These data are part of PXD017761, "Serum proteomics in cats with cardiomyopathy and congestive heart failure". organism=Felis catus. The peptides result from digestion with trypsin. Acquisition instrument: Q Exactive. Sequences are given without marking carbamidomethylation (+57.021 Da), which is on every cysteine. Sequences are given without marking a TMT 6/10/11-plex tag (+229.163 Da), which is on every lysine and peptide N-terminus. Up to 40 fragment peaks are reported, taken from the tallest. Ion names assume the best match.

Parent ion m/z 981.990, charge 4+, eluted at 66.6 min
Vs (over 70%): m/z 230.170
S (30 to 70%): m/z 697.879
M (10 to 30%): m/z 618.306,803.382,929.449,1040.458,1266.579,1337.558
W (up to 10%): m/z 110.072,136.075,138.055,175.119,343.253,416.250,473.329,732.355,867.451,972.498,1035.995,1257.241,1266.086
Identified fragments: 175.12 is y1; 1040.46 is y8; 1337.56 is y11; 929.45 is y13 2+; 1266.09 is y19 2+; 416.25 is b1; 618.31 is b3; 732.36 is b4; 803.38 is b5; 697.88 is b8 2+; 110.07 is immonium H; 136.08 is immonium Y; 230.17 is tag ion; 1266.58 is y19 2+ iso1
Candidates, best first:
  WSDNAPHKPNYSPDKYPAEGLEENYCR, probability 0.90
Modifications: only the fixed ones; Molecular formula: C166[13C]12H261N42[15N]3O53S; Calculated monoisotopic mass: 3923.9146 Da; Share of listed intensity explained: 86%; Bonds covered: 9 of 26; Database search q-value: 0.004; Protein match: Plasminogen (PLG, A0ABI7ZLQ3); Taxon: Felis catus